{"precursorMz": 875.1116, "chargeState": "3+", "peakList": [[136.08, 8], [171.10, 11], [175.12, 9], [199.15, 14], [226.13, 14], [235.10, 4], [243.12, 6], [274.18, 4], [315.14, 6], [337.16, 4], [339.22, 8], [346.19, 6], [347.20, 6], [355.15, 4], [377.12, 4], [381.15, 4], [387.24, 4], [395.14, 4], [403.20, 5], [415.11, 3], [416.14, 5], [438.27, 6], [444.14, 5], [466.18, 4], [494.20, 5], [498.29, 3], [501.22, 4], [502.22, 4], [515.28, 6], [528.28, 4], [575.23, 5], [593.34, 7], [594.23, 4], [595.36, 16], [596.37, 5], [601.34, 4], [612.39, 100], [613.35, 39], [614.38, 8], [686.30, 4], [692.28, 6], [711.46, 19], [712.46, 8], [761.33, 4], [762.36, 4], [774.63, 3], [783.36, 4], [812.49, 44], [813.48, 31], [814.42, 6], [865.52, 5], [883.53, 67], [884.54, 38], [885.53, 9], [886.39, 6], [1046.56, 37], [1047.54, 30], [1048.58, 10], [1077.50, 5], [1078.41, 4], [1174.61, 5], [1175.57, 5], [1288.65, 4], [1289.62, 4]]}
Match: VVFSC[Carbamidomethyl]VSINAEENQYATVPQIVR (0.99)
Modifications: carbamidomethylation on C5; Error: +0.7 ppm; Cleavages seen: 16 of 22; Residues the ladder does not order: S4-C5, S7-A10
Annotation:
| m/z | ion |
|---|---|
| 612.39 | y(5) |
| 883.53 | y(8) |
| 812.49 | y(7) |
| 613.35 | y(5) isotope |
| 884.54 | y(8) isotope |
| 1046.56 | y(9) |
| 1047.54 | y(9) isotope |
| 711.46 | y(6) |
| 595.36 | y(5)-NH3 |
| 199.15 | b(2) |
| 171.10 | a(2) |
| 175.12 | y(1) |
| 712.46 | y(6) isotope |
| 136.08 | imm. Y |
| 593.34 | b(5) |
| 515.28 | y(4) |
| 692.28 | b(6) |
| 346.19 | b(3) |
| 1174.61 | y(10) |
| 596.37 | y(5)-NH3 isotope |
| 575.23 | b(5)-H2O |
| 865.52 | y(8)-H2O |
| 1077.50 | b(10) |
| 274.18 | y(2) |
| 761.33 | b(7)-H2O |
| 1288.65 | y(11) |
| 594.23 | b(5) isotope |
| 1078.41 | b(10) isotope |
| 387.24 | y(3) |
| 498.29 | y(4)-NH3 |

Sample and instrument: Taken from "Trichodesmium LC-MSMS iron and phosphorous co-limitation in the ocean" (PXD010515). Source organism: Trichodesmium erythraeum IMS101. The sample: strain: IMS101. For digestion, trypsin was used. Note that the instrument was Orbitrap Fusion. Fragment tolerance: 0.5 m/z.